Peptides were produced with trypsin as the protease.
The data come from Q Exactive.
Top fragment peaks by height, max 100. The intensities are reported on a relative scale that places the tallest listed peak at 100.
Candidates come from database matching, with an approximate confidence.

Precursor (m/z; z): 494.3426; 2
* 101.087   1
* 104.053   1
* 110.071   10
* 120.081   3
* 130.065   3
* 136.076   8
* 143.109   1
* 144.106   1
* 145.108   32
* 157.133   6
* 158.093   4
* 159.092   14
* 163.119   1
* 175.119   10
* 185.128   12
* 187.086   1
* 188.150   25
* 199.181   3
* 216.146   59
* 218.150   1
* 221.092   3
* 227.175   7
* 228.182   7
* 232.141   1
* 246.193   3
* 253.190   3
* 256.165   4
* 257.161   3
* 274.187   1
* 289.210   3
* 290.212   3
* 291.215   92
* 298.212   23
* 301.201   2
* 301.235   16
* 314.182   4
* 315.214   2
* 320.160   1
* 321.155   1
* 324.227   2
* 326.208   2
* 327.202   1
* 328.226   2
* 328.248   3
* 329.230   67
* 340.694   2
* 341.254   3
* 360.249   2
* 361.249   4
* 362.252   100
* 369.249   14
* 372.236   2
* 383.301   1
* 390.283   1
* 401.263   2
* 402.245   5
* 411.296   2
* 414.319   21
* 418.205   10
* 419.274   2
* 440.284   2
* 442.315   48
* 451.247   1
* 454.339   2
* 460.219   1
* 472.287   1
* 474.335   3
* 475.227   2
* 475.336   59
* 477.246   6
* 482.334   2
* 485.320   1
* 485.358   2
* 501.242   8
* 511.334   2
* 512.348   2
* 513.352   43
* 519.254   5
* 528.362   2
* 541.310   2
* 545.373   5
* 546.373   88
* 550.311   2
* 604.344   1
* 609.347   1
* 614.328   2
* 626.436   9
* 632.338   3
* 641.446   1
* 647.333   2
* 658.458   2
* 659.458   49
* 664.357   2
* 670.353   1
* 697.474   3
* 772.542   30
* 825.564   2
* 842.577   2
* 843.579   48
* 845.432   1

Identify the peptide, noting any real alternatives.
{"(itraq4)-ALLALAK(itraq4)": "95%"}

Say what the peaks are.
- 145.108: intact tag
- 157.133: int LA-CO
- 185.128: int LA
- 188.150: a(1)
- 199.181: int LL-CO
- 216.146: b(1)
- 227.175: int LL
- 256.165: int ALA
- 274.187: y(1)-NH3
- 291.215: y(1)
- 298.212: int LLA
- 301.235: a(2)
- 329.230: b(2)
- 362.252: y(2)
- 369.249: int LALA
- 411.296: int LLAL
- 414.319: a(3)
- 442.315: b(3)
- 475.336: y(3)
- 485.358: a(4)
- 513.352: b(4)
- 528.362: y(4)-H2O
- 546.373: y(4)
- 626.436: b(5)
- 659.458: y(5)
- 697.474: b(6)
- 772.542: y(6)

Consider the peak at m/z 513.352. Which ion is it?
The peak at m/z 513.352 comes from b(4), that is, the first 4 residues (ALLA), charge 1+.

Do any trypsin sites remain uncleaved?
Missed cleavages: none.